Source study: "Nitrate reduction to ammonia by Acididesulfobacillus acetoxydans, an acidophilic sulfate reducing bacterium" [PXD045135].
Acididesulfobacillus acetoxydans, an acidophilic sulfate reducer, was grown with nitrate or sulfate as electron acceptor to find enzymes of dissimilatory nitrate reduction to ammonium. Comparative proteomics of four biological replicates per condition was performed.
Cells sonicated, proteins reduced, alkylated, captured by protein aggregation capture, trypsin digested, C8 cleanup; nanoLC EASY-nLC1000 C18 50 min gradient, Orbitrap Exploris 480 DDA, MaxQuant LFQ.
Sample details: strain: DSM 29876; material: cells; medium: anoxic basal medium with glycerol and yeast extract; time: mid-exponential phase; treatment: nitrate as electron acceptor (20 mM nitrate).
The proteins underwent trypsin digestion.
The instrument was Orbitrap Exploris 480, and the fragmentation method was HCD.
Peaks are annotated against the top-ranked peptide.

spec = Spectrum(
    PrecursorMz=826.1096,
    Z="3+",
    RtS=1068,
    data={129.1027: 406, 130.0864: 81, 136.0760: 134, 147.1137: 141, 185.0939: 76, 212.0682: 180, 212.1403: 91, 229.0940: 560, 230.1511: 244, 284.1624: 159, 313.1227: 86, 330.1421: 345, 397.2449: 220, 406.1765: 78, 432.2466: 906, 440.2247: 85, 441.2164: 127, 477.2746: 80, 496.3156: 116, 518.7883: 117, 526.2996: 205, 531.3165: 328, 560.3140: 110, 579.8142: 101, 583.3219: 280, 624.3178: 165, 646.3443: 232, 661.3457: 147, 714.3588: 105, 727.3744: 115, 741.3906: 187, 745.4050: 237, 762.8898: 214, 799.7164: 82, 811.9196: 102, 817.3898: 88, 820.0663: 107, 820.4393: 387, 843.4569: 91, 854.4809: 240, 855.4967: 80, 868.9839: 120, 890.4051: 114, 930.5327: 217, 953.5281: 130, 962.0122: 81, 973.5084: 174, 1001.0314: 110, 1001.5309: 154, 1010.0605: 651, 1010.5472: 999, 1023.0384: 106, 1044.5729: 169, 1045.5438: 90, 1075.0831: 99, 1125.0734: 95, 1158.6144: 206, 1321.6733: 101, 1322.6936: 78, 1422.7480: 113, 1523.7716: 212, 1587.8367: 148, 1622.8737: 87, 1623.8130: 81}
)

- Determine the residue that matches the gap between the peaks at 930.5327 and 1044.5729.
  The step is 114.0402; asparagine (N) has residue mass 114.0429 and matches it.

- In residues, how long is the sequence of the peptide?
  Residue count: 23.

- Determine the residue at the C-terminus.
  The residue is lysine (K).

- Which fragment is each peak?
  {"y1 +K": 147.11, "y4 +PST": 432.25, "y5 +V": 531.32, "y6 +D": 646.34, "y7 +V": 745.41, "y9 +GK": 930.53, "y10 +N": 1044.57, "y11 +N": 1158.61, "y11^2": 579.81, "y12 +Y": 1321.67, "y12^2": 661.35, "y13 +T": 1422.75, "y14 +T": 1523.77, "y15^2 +V": 811.92, "y19^2": 1010.06, "b2 +NN": 229.09, "b3 +T": 330.14, "b7": 741.39, "b8 +I": 854.48, "b9 +V": 953.53, "b9^2": 477.27, "b18^2": 973.51, "b19^2 +V": 1023.04, "y1-H2O": 129.10, "y1-NH3": 130.09, "y2-H2O": 230.15, "y8-H2O": 855.50, "y19-H2O^2": 1001.03, "y19-NH3^2": 1001.53, "b2-NH3": 212.07, "b4-H2O": 440.22, "b4-NH3": 441.22, "b6-H2O": 624.32, "b10-H2O^2": 518.79, "parent-NH3^3": 820.44, "internal-PS": 185.09, "internal-PSV": 284.16, "internal-PSVI": 397.24, "internal-PSVIV": 496.32, "Y immonium": 136.08}

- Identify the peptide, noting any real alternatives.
  NNTKPSVIVTTYNNGKVDVPSTK (high, 99%)

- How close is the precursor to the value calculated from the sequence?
  We calculate m/z 826.1062, so the error is +4.1 ppm.

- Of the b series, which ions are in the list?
  b2, b3, b7, b8, b9, b18 and b19.

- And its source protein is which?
  Multiple sugar-binding periplasmic receptor ChvE (DEACI_0417, A0A8S0WW24), residues 327 to 349.